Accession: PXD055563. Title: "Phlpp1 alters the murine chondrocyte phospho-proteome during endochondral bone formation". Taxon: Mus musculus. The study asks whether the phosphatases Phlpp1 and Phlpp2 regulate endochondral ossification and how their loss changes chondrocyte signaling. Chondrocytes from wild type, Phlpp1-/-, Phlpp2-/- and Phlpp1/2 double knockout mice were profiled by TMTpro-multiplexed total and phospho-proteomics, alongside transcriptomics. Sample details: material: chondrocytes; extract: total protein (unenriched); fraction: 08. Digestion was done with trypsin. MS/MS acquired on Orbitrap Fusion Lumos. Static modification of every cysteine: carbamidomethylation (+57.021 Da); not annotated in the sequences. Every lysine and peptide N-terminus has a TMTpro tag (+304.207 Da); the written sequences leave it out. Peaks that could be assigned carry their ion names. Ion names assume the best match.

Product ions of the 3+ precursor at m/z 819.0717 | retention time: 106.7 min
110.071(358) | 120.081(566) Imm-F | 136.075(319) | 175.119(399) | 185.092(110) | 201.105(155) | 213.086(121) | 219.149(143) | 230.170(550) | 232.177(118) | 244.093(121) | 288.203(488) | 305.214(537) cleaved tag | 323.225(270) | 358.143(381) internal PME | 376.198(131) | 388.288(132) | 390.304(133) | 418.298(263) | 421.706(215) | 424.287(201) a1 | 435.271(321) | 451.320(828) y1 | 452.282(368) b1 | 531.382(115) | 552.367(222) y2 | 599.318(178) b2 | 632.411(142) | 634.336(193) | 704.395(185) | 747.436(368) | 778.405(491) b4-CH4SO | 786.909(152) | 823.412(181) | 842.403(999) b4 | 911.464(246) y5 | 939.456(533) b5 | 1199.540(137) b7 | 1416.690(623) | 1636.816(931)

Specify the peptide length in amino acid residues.
A total of 15 residues.

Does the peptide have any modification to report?
Yes. To be listed: oxidation on M2.

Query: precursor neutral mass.
From (m/z − 1.00728) × 3 we get 2454.193 Da.

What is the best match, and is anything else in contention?
FM[+15.9949]QDPMEVFVDDETK (prob. 0.99)

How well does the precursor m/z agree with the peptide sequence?
With a calculated m/z of 819.0721, the error comes to -0.5 ppm.

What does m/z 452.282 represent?
It is b1 at m/z 452.282: the first residue (F), charge 1+.